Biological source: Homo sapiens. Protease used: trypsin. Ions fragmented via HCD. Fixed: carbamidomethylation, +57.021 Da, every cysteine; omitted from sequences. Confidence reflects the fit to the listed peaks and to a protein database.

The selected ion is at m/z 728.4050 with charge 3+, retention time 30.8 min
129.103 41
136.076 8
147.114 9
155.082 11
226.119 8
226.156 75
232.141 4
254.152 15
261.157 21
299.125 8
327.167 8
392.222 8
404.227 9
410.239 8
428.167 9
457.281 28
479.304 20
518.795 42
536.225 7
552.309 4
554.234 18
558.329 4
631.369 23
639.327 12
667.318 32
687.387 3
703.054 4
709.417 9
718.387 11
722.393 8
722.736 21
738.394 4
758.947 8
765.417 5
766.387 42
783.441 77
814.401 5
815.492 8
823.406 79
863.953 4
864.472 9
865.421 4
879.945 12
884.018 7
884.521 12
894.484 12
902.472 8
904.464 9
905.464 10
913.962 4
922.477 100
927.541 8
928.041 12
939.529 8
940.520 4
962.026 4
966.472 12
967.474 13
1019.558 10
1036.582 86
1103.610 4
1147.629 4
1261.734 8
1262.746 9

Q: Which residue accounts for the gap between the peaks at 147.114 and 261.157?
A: The distance between the peaks is 114.043, which fits the residue mass of asparagine (N), 114.043.

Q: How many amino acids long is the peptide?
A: 21 residues.

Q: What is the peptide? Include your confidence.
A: SNQSHLVGVPKPGVPQTPVNK (very strong, 99%)

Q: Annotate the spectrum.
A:
y1+ +K 147.114
y2+ +N 261.157
y4+ +PV 457.281
y5+ +T 558.329
y7+ +PQ 783.441
y7++ 392.222
y9+ +GV 939.529
y10+ +P 1036.582
y10++ 518.795
y12+ +PK 1261.734
y12++ 631.369
y14++ +GV 709.417
y15++ +V 758.947
y16++ +L 815.492
y17++ +H 884.018
y18++ +S 927.541
b5+ 554.234
b6+ +L 667.318
b7+ +V 766.387
b8+ +G 823.406
b9+ +V 922.477
b11+ +PK 1147.629
b19++ 962.026
y1-H2O+ 129.103
y7-H2O+ 765.417
y10-NH3+ 1019.558
b5-H2O+ 536.225
b9-H2O+ 904.464
b9-NH3+ 905.464
a6+ 639.327
a7+ 738.394
a9+ 894.484
precursor-H2O+++ 722.393
precursor-NH3+++ 722.736
int(PG) 155.082
int(PQ) 226.119
int(PK) 226.156
int(GVP) 254.152
int(PQT) 327.167
y17++ iso1 884.521
y18++ iso1 928.041
y12+ iso1 1262.746